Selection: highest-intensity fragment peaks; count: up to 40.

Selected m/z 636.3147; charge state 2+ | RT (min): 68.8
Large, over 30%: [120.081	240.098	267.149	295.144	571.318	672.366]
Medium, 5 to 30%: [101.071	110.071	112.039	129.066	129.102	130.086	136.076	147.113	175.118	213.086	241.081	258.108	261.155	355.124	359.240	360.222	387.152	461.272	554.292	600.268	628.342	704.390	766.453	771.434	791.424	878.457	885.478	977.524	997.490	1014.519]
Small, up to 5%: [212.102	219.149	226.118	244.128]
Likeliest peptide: (+42.01)-SQENVTPDLAR
Confidence in the match: 99%
Modifications: acetylation on the N-terminus | Theoretical neutral mass: 1270.6153 Da | Precursor error: -0.4 ppm | Cleavages seen: 7 of 10 | Source protein: E1.3.3.6 (MEDL_18274, A0A8S3R848) | Position in protein: 2-12
What each peak is:
m/z 101.07: imm(Q)
m/z 175.12: y1
m/z 240.10: b2-H2O
m/z 241.08: b2-NH3
m/z 258.11: b2
m/z 359.24: y3
m/z 387.15: b3
m/z 554.29: y5-NH3
m/z 571.32: y5
m/z 672.37: y6
m/z 771.43: y7
m/z 885.48: y8
m/z 997.49: y9-NH3
m/z 1014.52: y9
Probably co-isolated: FFVSSGSVTVNK (2+), giving y1 147.11, y2 261.16, b2 295.14, y3 360.22, y4 461.27, y7 704.39, y8 791.42, y9 878.46, y10 977.52

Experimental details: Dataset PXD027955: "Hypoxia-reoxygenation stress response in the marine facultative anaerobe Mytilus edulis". The sample comes from Mytilus edulis. Conditions of this sample: material: digestive gland mitochondria; extract: phosphoprotein enrichment; treatment: hypoxia-reoxygenation (10 min anoxia, 15 min reoxygenation). The protease here was trypsin. Instrument = Q Exactive.